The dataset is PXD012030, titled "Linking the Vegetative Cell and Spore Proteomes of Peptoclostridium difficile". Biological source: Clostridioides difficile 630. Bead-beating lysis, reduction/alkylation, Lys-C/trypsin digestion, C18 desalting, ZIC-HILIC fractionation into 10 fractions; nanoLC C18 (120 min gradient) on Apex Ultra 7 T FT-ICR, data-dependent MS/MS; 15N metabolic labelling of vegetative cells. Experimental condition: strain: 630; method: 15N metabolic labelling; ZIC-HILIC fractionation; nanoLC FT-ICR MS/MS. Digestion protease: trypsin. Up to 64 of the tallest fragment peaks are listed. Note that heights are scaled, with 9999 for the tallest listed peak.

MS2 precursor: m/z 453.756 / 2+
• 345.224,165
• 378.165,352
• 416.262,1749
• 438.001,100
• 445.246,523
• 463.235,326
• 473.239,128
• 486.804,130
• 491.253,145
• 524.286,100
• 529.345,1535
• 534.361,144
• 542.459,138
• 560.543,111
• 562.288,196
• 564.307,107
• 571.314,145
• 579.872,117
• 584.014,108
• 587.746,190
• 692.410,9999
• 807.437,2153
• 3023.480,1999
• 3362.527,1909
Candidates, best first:
1. VDYLAVAR, probability 99%
Mods: none; Matched intensity: 75%; Bond coverage: 5 of 7; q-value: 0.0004; From protein: Alanine racemase (alr2, Q180W0)
Matched peaks: 345.224 is y3 | 416.262 is y4 | 529.345 is y5 | 692.410 is y6 | 807.437 is y7 | 378.165 is b3 | 491.253 is b4 | 562.288 is b5 | 473.239 is b4-H2O | 445.246 is parent-NH3(2+)